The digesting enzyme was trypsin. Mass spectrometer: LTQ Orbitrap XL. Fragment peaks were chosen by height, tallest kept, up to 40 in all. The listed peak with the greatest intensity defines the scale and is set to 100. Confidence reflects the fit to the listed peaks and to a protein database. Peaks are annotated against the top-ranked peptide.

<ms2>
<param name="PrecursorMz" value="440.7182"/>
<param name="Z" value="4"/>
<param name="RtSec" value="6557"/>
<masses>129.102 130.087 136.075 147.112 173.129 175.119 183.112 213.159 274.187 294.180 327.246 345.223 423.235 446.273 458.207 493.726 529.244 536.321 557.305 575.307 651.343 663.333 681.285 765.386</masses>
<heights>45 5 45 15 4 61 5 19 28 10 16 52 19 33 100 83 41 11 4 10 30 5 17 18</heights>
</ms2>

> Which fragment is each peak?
{"y1": 175.119, "y2": 274.187, "y3": 345.223, "y4": 446.273, "y5": 575.307, "b7 2+": 458.207, "b8 2+": 493.726, "b9 2+": 529.244, "y5-H2O": 557.305}

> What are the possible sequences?
* RPDFFHDAAQETAVR - 0.99
Another precursor seems to contribute: LNDLFTR, charge 2, m/z 439.74; its peaks: y3 423.235, y4 536.321, y5 651.343, y6 765.386